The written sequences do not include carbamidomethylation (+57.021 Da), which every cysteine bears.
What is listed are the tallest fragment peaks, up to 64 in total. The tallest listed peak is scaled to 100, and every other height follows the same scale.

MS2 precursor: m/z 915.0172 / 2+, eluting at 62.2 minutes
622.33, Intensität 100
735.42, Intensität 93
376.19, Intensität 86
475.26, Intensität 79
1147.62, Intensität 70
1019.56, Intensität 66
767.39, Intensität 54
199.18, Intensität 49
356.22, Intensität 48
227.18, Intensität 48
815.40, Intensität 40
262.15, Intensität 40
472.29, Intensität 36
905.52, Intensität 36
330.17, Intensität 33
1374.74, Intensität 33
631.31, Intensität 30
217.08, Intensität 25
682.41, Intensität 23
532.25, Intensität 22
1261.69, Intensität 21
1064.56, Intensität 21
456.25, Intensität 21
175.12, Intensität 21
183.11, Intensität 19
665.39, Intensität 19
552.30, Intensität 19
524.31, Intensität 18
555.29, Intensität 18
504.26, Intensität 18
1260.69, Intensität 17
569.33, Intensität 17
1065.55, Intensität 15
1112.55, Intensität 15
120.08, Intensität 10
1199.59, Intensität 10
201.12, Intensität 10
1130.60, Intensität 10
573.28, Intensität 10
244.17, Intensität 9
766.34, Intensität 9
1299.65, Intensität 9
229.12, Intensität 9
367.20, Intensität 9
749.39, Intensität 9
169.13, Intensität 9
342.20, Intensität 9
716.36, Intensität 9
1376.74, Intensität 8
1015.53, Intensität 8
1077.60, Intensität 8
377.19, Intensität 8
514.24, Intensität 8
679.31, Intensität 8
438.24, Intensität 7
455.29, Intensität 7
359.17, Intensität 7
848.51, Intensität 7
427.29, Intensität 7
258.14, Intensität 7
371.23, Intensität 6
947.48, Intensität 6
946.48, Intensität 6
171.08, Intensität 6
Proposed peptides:
- LLEVNLQNGILFVNSR [secure, 99%]
Modifications: none
Theoretical neutral mass: 1828.0207 Da
Cleavages seen: 14 of 15
Fragment matches:
622.33, Intensität 100 y_5
735.42, Intensität 93 y_6
376.19, Intensität 86 y_3
475.26, Intensität 79 y_4
1147.62, Intensität 70 y_10
1019.56, Intensität 66 y_9
767.39, Intensität 54 n/a
199.18, Intensität 49 a_2
356.22, Intensität 48 b_3
227.18, Intensität 48 b_2
815.40, Intensität 40 n/a
262.15, Intensität 40 y_2
472.29, Intensität 36 n/a
905.52, Intensität 36 y_8
330.17, Intensität 33 n/a
1374.74, Intensität 33 y_12
631.31, Intensität 30 n/a
217.08, Intensität 25 n/a
682.41, Intensität 23 b_6
532.25, Intensität 22 n/a
1261.69, Intensität 21 y_11 M+1
1064.56, Intensität 21 n/a
456.25, Intensität 21 int LEVN
175.12, Intensität 21 y_1
183.11, Intensität 19 n/a
665.39, Intensität 19 b_6-NH3
552.30, Intensität 19 b_5-NH3
524.31, Intensität 18 n/a
555.29, Intensität 18 n/a
504.26, Intensität 18 n/a
1260.69, Intensität 17 y_11
569.33, Intensität 17 b_5
1065.55, Intensität 15 n/a
1112.55, Intensität 15 n/a
120.08, Intensität 10 immonium F
1199.59, Intensität 10 n/a
201.12, Intensität 10 int EV-CO
1130.60, Intensität 10 y_10-NH3
573.28, Intensität 10 n/a
244.17, Intensität 9 n/a
766.34, Intensität 9 n/a
1299.65, Intensität 9 n/a
229.12, Intensität 9 int EV
367.20, Intensität 9 n/a
749.39, Intensität 9 n/a
169.13, Intensität 9 n/a
342.20, Intensität 9 int LEV
716.36, Intensität 9 n/a
1376.74, Intensität 8 n/a
1015.53, Intensität 8 n/a
1077.60, Intensität 8 b_10-NH3
377.19, Intensität 8 n/a
514.24, Intensität 8 n/a
679.31, Intensität 8 n/a
438.24, Intensität 7 n/a
455.29, Intensität 7 b_4
359.17, Intensität 7 y_3-NH3
848.51, Intensität 7 y_7
427.29, Intensität 7 a_4
258.14, Intensität 7 n/a
371.23, Intensität 6 n/a
947.48, Intensität 6 n/a
946.48, Intensität 6 n/a
171.08, Intensität 6 n/a

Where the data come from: Material from Homo sapiens was analysed. The fragments were produced by HCD.